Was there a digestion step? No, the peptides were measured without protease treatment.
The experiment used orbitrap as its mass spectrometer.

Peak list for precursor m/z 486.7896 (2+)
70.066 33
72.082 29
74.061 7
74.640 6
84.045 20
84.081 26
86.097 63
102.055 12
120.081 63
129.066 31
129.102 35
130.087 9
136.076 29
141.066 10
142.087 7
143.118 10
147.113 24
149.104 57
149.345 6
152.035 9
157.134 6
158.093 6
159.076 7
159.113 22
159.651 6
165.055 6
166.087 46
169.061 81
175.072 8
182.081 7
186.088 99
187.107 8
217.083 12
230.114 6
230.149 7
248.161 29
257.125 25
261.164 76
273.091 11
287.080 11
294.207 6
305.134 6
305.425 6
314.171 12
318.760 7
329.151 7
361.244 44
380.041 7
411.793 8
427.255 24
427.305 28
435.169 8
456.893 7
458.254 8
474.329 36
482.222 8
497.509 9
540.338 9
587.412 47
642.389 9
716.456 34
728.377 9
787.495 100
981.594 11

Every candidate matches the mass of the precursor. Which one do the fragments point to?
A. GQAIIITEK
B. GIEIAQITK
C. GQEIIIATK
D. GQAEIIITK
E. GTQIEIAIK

D fits best. Count of matched b and y ions: 5 for A, 3 for B, 4 for C, 10 for D and 2 for E.

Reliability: secure, 99%
Assignments: 74.06 -> imm T | 84.05 -> imm E-H2O | 84.08 -> imm K-NH3 | 86.10 -> imm L/I | 102.06 -> imm E | 129.10 -> y1-H2O | 130.09 -> y1-NH3 | 147.11 -> y1 | 158.09 -> a2 | 169.06 -> b2-NH3 | 186.09 -> b2 | 230.15 -> y2-H2O | 248.16 -> y2 | 257.13 -> b3 | 294.21 -> y5(2+) | 314.17 -> int AEI | 361.24 -> y3 | 427.26 -> int AEII | 474.33 -> y4 | 482.22 -> b5-NH3 | 587.41 -> y5 | 716.46 -> y6 | 787.50 -> y7